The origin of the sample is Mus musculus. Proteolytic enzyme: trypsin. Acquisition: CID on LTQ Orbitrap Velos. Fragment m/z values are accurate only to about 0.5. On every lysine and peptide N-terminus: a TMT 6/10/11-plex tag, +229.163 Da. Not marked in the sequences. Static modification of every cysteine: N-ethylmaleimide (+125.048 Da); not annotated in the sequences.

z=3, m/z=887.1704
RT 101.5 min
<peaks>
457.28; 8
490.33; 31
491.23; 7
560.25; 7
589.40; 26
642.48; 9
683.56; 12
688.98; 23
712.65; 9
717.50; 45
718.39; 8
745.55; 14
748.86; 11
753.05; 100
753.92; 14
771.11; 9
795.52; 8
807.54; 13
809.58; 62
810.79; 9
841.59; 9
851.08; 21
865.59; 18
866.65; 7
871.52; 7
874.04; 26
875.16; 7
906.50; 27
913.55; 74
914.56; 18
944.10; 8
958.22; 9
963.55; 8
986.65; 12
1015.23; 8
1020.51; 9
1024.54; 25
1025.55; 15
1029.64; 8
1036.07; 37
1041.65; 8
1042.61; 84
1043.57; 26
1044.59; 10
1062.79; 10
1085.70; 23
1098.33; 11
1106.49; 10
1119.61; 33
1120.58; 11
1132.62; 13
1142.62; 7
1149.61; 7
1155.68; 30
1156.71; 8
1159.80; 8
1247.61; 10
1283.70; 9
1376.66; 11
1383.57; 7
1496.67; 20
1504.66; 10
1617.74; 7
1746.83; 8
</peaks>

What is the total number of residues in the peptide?
22 residues long.

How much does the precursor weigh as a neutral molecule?
It comes to 2658.489 Da, via (m/z − 1.00728) × 3.

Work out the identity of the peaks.
589.40 is y_3 +VNK, 745.55 is y_5 +GV, 913.55 is y_7 +PA, 457.28 is y_7++, 1042.61 is y_8 +T[+27.9949], 1155.68 is y_9 +I, 1283.70 is y_11 +GA, 642.48 is y_11++, 771.11 is y_13++ +QE, 807.54 is b_5, 906.50 is b_6 +V, 963.55 is b_7 +G, 1020.51 is b_8 +G, 1119.61 is b_9 +V, 560.25 is b_9++, 1247.61 is b_10 +Q, 1376.66 is b_11 +E, 688.98 is b_11++, 717.50 is b_12++ +G, 1504.66 is b_13 +A, 753.05 is b_13++, 1617.74 is b_14 +I, 809.58 is b_14++, 1746.83 is b_15 +T[+27.9949], 874.04 is b_15++, 958.22 is b_17++ +PA, 986.65 is b_18++ +G, 1036.07 is b_19++ +V, 1024.54 is y_8-H2O, 490.33 is y_2 or b_2, 1085.70 is y_20++ or b_20++, 914.56 is y_7 13C, 1043.57 is y_8 13C, 1120.58 is b_9 13C, 1156.71 is y_9 13C

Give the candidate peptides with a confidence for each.
1. FLPGYVGGVQEGAIT[+27.9949]PAGVVNK | probable, 90%

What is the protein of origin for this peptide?
7-dehydrocholesterol reductase (Dhcr7, O88455), residues 117 to 138.

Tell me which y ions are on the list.
y3, y5, y7, y8, y9, y11 and y13.

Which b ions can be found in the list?
b5, b6, b7, b8, b9, b10, b11, b12, b13, b14, b15, b17, b18 and b19.

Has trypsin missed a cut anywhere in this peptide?
Missed sites: 0.